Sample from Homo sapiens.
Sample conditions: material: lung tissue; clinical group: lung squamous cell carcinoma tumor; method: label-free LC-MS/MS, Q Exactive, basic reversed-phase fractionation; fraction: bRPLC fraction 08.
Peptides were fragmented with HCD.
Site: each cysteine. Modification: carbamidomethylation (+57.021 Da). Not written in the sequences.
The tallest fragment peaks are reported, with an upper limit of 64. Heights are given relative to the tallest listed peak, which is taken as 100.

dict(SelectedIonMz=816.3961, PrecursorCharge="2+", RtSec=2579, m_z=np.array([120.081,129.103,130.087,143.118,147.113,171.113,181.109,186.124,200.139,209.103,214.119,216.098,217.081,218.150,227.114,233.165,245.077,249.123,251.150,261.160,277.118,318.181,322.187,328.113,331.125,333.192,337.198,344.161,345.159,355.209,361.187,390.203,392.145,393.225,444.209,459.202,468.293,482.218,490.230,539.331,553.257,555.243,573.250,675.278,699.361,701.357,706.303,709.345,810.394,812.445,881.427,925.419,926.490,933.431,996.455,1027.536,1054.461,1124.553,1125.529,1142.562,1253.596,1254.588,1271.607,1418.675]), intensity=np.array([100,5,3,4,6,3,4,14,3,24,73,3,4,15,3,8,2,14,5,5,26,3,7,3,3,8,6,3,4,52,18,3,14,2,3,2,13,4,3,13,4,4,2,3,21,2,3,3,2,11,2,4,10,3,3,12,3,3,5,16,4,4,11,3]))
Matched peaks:
y1+ 147.113
y2+ 218.150
y3+ 355.209
y4+ 468.293
y5+ 539.331
y6+ 699.361
y7+ 812.445
y8+ 926.490
y9+ 1027.536
y10+ 1142.562
y11+ 1271.607
y12+ 1418.675
b2+ 214.119
b3+ 361.187
b4+ 490.230
b6+ 706.303
b8+ 933.431
y1-H2O+ 129.103
y1-NH3+ 130.087
y2-H2O+ 200.139
y3-H2O+ 337.198
y10-H2O+ 1124.553
y10-NH3+ 1125.529
y11-H2O+ 1253.596
y11-NH3+ 1254.588
a2+ 186.124
a3+ 333.192
internal-HA-CO 181.109
internal-HA 209.103
internal-TN 216.098
internal-DT 217.081
internal-LF-CO 233.165
internal-ED 245.077
internal-FE-CO 249.123
internal-IH 251.150
internal-LF 261.160
internal-FE 277.118
internal-AIH 322.187
internal-DTN 331.125
internal-LCA 345.159
internal-LFE 390.203
internal-FED 392.145
internal-AIHA 393.225
internal-DTNL 444.209
internal-NLCA 459.202
internal-CAIH 482.218
immonium F 120.081
Proposed sequence: [Carbamyl]-GLFEDTNLCAIHAK
Reliability: 99%
Formula: C70H110N20O23S
Error: +0.2 ppm
Intensity explained: 92%
Order not shown by the fragments: G1-L2